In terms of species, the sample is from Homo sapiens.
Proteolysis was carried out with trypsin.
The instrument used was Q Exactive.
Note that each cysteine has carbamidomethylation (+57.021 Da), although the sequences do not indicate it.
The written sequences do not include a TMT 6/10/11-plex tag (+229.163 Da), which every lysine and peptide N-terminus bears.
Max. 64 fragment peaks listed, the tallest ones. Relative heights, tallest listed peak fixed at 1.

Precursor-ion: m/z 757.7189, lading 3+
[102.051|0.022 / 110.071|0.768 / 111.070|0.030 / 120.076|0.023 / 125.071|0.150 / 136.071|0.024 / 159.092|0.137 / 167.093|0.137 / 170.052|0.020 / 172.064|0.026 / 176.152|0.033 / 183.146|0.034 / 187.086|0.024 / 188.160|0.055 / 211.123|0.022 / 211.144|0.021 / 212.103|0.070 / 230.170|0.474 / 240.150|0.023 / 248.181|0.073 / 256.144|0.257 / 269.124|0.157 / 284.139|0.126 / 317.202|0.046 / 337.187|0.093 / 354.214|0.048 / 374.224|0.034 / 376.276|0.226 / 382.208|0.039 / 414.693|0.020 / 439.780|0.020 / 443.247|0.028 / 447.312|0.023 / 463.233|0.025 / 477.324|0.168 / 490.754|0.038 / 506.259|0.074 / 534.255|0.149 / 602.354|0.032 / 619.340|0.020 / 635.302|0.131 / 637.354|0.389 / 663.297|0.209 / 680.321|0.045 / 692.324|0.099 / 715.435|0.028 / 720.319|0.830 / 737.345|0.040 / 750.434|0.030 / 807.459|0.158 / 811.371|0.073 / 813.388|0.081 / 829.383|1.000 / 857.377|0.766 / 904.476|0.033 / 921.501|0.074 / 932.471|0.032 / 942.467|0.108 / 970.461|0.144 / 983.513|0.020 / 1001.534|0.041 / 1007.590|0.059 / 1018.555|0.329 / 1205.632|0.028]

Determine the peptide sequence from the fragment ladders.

Precursor record: m/z 757.7189 | charge 3+ | neutral mass 2270.135 Da.

We read the y series from the C-terminus, starting from water plus a proton (19.018):
y1 376.276: +357.258 = K(+229.16)
y2 477.324: +101.048 = T
y3 637.354: +160.030 = C(+57.02)
y4 750.434: +113.080 = L/I
y5 807.459: +57.025 = G
y6 921.501: +114.042 = N
y7 1018.555: +97.054 = P
Going from the last y ion to the whole peptide (MH+): 1252.59 = an unread stretch

The b-ion series, read from the N-terminus, with a start of 1.007 (one proton):
b1 317.202: +316.195 = S with the terminal +229.16
b2 374.224: +57.022 = G
b3 534.255: +160.031 = C(+57.02)
b4 663.297: +129.042 = E
b5 720.319: +57.022 = G
b6 857.377: +137.058 = H
b7 970.461: +113.084 = L/I

b 970.461 plus y 1018.555 differs from the neutral mass plus two protons by 283.13 = a gap (could be P + W, in either order)

Reading, N- to C-terminus: SGCEGHL[gap 283.13]PNGLCTK (unresolved stretches are given as masses). L = Leu or Ile.

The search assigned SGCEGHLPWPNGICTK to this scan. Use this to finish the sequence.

- PW: calculated 283.132, observed 283.13
Its calculated mass is 2270.134 Da, and the precursor gives 2270.135.

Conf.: 99%
Peak identities: {"829.383": "a6+", "720.319": "b5+", "110.071": "Imm-H", "857.377": "b6+", "230.170": "tag ion", "637.354": "y3+", "1018.555": "y7+", "256.144": "internal-PW-CO", "376.276": "y1+", "663.297": "b4+", "477.324": "y2+", "807.459": "y5+", "269.124": "internal-PNG", "534.255": "b3+", "970.461": "b7+", "159.092": "Imm-W", "635.302": "a4+", "284.139": "internal-PW", "942.467": "a7+", "692.324": "a5+", "506.259": "a3+", "921.501": "y6+", "212.103": "internal-PN", "317.202": "b1+", "1001.534": "y7-NH3+", "382.208": "internal-PNGI", "374.224": "b2+", "904.476": "y6-NH3+", "750.434": "y4+", "211.144": "internal-LP", "619.340": "y3-H2O+"}